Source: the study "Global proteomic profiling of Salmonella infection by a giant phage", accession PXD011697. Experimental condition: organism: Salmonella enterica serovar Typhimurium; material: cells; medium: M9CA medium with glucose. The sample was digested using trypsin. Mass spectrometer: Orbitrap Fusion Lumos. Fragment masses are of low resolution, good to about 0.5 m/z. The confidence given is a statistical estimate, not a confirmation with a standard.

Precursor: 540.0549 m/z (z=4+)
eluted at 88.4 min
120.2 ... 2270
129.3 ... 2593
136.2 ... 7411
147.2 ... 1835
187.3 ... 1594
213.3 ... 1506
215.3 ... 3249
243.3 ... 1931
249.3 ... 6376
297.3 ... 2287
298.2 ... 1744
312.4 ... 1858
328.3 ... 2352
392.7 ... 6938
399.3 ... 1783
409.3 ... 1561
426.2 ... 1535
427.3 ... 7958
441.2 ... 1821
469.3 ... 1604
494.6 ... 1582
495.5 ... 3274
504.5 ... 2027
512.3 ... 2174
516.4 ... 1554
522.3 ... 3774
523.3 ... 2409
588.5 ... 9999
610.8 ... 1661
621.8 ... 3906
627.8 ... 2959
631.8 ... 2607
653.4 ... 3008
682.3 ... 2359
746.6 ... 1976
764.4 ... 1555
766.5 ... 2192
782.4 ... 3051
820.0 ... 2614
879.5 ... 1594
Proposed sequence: ITLHTSELSPAQLLHLVER (99%)
Elemental formula: C96H161N27O29 | Bond coverage: 10 of 18 | Measured neutral mass: 2156.190 Da | Stretches of unproven order: H4-E7, P10-A11, L14-H15, L16-R19
Annotated peaks: 215.3 b2; 328.3 b3; 392.7 y10^3; 504.5 y8^2; 516.4 y4; 588.5 y10^2; 610.8 y16^3; 631.8 y11^2; 653.4 y5 or b6; 682.3 y18^3; 764.4 b7-H2O; 766.5 y6; 782.4 b7; 879.5 y7